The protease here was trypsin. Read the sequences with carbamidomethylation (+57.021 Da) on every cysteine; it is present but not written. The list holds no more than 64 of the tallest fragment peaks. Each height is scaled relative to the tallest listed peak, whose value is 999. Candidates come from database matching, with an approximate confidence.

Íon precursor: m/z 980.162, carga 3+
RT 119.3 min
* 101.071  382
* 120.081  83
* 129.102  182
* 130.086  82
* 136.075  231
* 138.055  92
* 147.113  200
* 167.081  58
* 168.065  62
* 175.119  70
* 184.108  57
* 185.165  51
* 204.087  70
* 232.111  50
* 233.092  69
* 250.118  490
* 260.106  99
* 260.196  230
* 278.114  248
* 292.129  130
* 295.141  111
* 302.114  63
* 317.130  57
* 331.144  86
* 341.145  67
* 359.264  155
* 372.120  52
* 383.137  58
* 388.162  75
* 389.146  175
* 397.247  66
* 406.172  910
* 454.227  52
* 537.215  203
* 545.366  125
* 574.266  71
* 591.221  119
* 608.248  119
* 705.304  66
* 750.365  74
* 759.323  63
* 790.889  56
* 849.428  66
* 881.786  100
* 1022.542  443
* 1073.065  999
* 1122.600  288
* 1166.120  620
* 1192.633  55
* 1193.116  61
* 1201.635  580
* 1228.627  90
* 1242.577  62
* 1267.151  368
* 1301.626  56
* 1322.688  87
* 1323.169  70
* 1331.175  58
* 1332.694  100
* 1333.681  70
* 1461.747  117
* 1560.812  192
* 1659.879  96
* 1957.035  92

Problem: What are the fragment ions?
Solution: 147.113 (y1), 260.196 (y2), 359.264 (y3), 545.366 (y5), 1332.694 (y12), 1461.747 (y13), 1560.812 (y14), 1659.879 (y15), 1957.035 (y18), 1022.542 (y19++), 1073.065 (y20++), 1122.600 (y21++), 1166.120 (y22++), 1201.635 (y23++), 1267.151 (y24++), 1331.175 (y25++), 278.114 (b2), 406.172 (b3), 537.215 (b4), 608.248 (b5), 129.102 (y1-H2O), 130.086 (y1-NH3), 1192.633 (y23-H2O++), 1193.116 (y23-NH3++), 1322.688 (y25-NH3++), 260.106 (b2-H2O), 388.162 (b3-H2O), 389.146 (b3-NH3), 591.221 (b5-NH3), 250.118 (a2), 292.129 (int. YQ), 331.144 (int. QMA), 397.247 (int. PSLV), 101.071 (imm. Q), 136.075 (imm. Y)

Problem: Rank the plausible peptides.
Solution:
  NYQMASVTSPSLVVECGGERVESVVIK (0.99)

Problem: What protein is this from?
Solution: Myoferlin (Myof, Q69ZN7), residues 1305 to 1331.

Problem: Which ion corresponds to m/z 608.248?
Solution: m/z 608.248: b5, the first 5 residues (NYQMA), charge 1+.

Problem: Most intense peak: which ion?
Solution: That peak, m/z 1073.065, is y20++: the last 20 residues (TSPSLVVECGGERVESVVIK), charge 2+.

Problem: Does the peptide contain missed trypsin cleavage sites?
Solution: Missed after R20; count 1.